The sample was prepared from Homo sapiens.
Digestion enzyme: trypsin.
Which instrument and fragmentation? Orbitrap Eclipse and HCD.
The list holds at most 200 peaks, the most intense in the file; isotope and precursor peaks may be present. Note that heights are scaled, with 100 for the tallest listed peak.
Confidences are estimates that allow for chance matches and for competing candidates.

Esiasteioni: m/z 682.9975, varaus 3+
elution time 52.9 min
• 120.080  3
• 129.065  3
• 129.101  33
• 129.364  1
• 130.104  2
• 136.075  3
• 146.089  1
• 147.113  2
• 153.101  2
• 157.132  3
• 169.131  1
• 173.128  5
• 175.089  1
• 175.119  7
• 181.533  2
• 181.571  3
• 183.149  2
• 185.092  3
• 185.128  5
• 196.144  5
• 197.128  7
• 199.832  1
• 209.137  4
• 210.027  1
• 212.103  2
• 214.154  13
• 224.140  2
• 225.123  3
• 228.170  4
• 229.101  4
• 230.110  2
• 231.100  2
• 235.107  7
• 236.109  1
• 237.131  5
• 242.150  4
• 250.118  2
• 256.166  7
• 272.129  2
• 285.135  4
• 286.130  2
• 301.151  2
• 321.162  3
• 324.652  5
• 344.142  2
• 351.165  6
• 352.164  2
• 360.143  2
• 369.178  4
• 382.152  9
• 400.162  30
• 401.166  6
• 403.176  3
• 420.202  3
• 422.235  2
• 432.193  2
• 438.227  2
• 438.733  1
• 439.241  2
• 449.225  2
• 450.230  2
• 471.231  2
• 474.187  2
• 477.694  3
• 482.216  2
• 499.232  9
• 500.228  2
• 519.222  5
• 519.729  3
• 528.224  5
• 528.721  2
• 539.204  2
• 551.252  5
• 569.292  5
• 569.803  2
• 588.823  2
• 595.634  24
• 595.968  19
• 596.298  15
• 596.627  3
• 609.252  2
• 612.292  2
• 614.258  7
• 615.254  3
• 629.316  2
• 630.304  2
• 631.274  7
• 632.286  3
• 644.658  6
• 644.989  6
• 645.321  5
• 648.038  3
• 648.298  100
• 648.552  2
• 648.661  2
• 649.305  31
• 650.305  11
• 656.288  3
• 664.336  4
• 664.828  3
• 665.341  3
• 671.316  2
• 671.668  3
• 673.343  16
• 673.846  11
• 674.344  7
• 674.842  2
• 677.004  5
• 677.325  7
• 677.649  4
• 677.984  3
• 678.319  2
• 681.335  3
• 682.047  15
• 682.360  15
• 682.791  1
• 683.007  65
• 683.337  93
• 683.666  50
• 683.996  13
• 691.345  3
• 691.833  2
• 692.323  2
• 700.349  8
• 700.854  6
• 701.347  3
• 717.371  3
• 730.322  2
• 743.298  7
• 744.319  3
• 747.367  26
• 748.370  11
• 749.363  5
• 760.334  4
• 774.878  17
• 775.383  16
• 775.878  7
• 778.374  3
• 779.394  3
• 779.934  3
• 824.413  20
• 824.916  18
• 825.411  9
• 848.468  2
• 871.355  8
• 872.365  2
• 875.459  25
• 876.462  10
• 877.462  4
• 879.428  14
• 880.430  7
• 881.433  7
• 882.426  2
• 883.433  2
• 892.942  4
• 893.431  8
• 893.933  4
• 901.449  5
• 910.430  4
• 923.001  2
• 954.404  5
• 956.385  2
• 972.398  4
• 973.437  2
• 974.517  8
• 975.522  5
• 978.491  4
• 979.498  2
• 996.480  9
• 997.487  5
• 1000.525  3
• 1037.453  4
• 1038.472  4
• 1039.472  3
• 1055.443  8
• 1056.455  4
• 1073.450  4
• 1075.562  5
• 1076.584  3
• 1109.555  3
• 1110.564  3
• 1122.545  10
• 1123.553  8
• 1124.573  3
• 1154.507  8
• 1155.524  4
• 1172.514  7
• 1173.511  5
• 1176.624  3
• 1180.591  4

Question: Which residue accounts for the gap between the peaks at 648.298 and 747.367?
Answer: The spacing of 99.069 matches valine (V), whose residue mass is 99.068.

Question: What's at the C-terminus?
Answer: Arginine, written R.

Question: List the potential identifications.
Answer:
  DFHVDEQTTVKVPMMNR (secure, 99%)

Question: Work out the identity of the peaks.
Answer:
Imm-F 120.080
y1 175.119
internal-VP 197.128
internal-VK 228.170
internal-PM 229.101
a2 235.107
a2 isotope 236.109
b4^2+ 250.118
internal-FH 285.135
y5^2+ 324.652
internal-VDE 344.142
internal-HVD 352.164
internal-PMM 360.143
b3-H2O 382.152
b3 400.162
b3 isotope 401.166
y3-NH3 403.176
y3 420.202
y7^2+ 438.227
y7^2+ isotope 438.733
a4 471.231
internal-PMMN 474.187
b8-H2O^2+ 477.694
b4 499.232
b9-H2O^2+ 528.224
b9-H2O^2+ isotope 528.721
y4 551.252
y10^2+ 588.823
y15^3+ 595.634
y15^3+ isotope 595.968
y15^3+ 2nd isotope 596.298
y15^3+ 3rd isotope 596.627
b5 614.258
y5-NH3 631.274
y16^3+ 644.658
y16^3+ isotope 644.989
y16^3+ 2nd isotope 645.321
y5 648.298
y5 isotope 649.305
y5 2nd isotope 650.305
prec-H2O^3+ 677.004
prec-NH3^3+ 677.325
b12-H2O^2+ 691.345
b12-NH3^2+ 691.833
b12^2+ 700.349
b12^2+ isotope 700.854
y12^2+ 717.371
b6 743.298
y6 747.367
y6 isotope 748.370
y13^2+ 774.878
y13^2+ isotope 775.383
y13^2+ 2nd isotope 775.878
y14^2+ 824.413
y14^2+ isotope 824.916
y14^2+ 2nd isotope 825.411
b7 871.355
b7 isotope 872.365
y7 875.459
y7 isotope 876.462
y7 2nd isotope 877.462
y15^2+ 892.942
b8-H2O 954.404
b8 972.398
y8 974.517
y8 isotope 975.522
b9-H2O 1055.443
b9-H2O isotope 1056.455
b9 1073.450
y9 1075.562
b10-H2O 1154.507
b10 1172.514
b10 isotope 1173.511
y10 1176.624